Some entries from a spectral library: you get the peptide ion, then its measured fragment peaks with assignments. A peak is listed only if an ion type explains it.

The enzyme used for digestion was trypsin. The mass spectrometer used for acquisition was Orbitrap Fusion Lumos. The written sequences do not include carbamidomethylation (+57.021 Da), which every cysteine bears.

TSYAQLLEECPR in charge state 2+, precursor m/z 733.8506
101.071 <5%> "imm. Q"
136.076 <67%> "imm. Y"
161.092 <8%> "a2+"
171.076 <3%> "b2-H2O+"
175.119 <3%> "y1+"
189.087 <9%> "b2+"
200.103 <9%> "internal-AQ"
207.112 <7%> "internal-YA-CO"
223.107 <6%> "internal-SY-CO"
235.107 <8%> "internal-YA"
251.102 <5%> "internal-SY"
255.145 <12%> "y2-NH3+"
272.171 <14%> "y2+"
313.187 <4%> "internal-AQL"
322.138 <3%> "internal-SYA"
334.139 <36%> "b3-H2O+"
352.150 <16%> "b3+"
363.166 <11%> "internal-YAQ"
395.192 <3%> "a4+"
405.176 <5%> "b4-H2O+"
415.175 <5%> "y3-NH3+"
423.187 <11%> "b4+"
432.201 <22%> "y3+"
533.233 <4%> "b5-H2O+"
551.245 <4%> "b5+"
561.244 <32%> "y4+"
646.313 <4%> "b6-H2O+"
664.328 <4%> "b6+"
672.274 <4%> "y5-H2O+"
690.286 <57%> "y5+"
803.370 <100%> "y6+"
916.454 <82%> "y7+"
1026.504 <13%> "y8-H2O+"
1027.489 <21%> "y8-NH3+"
1044.512 <53%> "y8+"
1098.531 <3%> "y9-NH3+"
1115.548 <50%> "y9+"
1278.614 <12%> "y10+"
Estimated confidence: firm

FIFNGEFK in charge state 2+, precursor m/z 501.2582
120.081 <88%> "imm. F"
129.102 <23%> "y1-H2O+"
130.086 <5%> "y1-NH3+"
147.113 <13%> "y1+"
172.071 <4%> "internal-NG"
233.164 <86%> "a2+"
261.158 <16%> "b2+"
262.118 <7%> "internal-FN"
276.170 <2%> "y2-H2O+"
294.181 <26%> "y2+"
301.115 <5%> "internal-NGE"
319.140 <5%> "internal-FNG"
405.213 <4%> "y3-H2O+"
448.182 <10%> "internal-FNGE"
480.244 <15%> "y4+"
577.256 <6%> "y5-NH3+"
594.287 <13%> "y5+"
724.333 <5%> "y6-NH3+"
741.354 <100%> "y6+"
854.444 <16%> "y7+"
Estimated confidence: firm

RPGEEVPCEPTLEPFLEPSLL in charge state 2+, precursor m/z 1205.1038
120.081 <9%> "imm. F"
157.096 <8%> "internal-PS-CO"
167.081 <20%> "internal-PS-H2O"
173.128 <10%> "internal-SL-CO"
185.092 <27%> "internal-PS"
201.123 <12%> "internal-SL"
217.133 <22%> "internal-PF-CO"
243.133 <9%> "internal-LE"
245.128 <36%> "internal-PF"
245.185 <18%> "y2+"
254.160 <13%> "b2+"
280.165 <31%> "internal-PSL-H2O"
298.176 <26%> "internal-PSL"
358.212 <21%> "internal-PFL"
387.132 <13%> "internal-PCE"
429.270 <85%> "y4+"
441.236 <19%> "internal-EPTL"
487.255 <35%> "internal-LEPF"
569.269 <25%> "b5+"
640.342 <19%> "a6+"
668.334 <45%> "b6+"
1026.465 <20%> "a9+"
1054.460 <64%> "b9+"
1234.552 <7%> "b11-H2O+"
1252.561 <21%> "b11+"
1337.651 <11%> "a12+"
1347.639 <7%> "b12-H2O+"
1365.645 <29%> "b12+"
1466.699 <41%> "a13+"
1476.672 <8%> "b13-H2O+"
1494.686 <100%> "b13+"
1851.900 <8%> "b16+"
Estimated confidence: firm

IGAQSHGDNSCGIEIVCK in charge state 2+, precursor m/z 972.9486
101.071 <5%> "imm. Q"
110.071 <6%> "imm. H"
129.102 <13%> "y1-H2O+"
130.086 <6%> "y1-NH3+"
133.043 <7%> "imm. C(cam)"
147.112 <10%> "y1+"
171.113 <12%> "b2+"
260.105 <11%> "internal-VC"
289.133 <12%> "y2-H2O+"
290.117 <9%> "y2-NH3+"
307.143 <100%> "y2+"
370.210 <5%> "b4+"
406.212 <39%> "y3+"
519.298 <11%> "y4+"
566.301 <8%> "a6+"
576.291 <5%> "b6-H2O+"
594.301 <9%> "b6+"
648.340 <9%> "y5+"
705.295 <6%> "b14-NH3++"
766.346 <19%> "b8+"
880.388 <7%> "b9+"
1167.458 <9%> "b12-NH3+"
1179.539 <6%> "y10+"
1184.482 <39%> "b12+"
1269.564 <26%> "a13+"
1297.548 <21%> "b13+"
1351.600 <9%> "y12+"
1426.603 <63%> "b14+"
1539.679 <9%> "b15+"
1944.887 <36%> "p+"
Estimated confidence: firm

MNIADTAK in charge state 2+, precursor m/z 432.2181
104.053 <100%> "imm. M"
129.102 <27%> "y1-H2O+"
130.086 <11%> "y1-NH3+"
147.113 <30%> "y1+"
173.091 <5%> "internal-TA"
199.071 <5%> "internal-DT-H2O"
200.139 <18%> "y2-H2O+"
217.082 <5%> "internal-DT"
218.095 <5%> "a2+"
218.150 <21%> "y2+"
228.134 <11%> "internal-NI"
229.064 <22%> "b2-NH3+"
246.090 <57%> "b2+"
270.107 <11%> "internal-ADT-H2O"
288.118 <10%> "internal-ADT"
299.171 <4%> "internal-NIA"
319.197 <45%> "y3+"
434.222 <34%> "y4+"
487.251 <7%> "y5-H2O+"
505.261 <87%> "y5+"
618.344 <64%> "y6+"
714.377 <4%> "y7-H2O+"
715.361 <36%> "y7-NH3+"
732.388 <67%> "y7+"
Estimated confidence: firm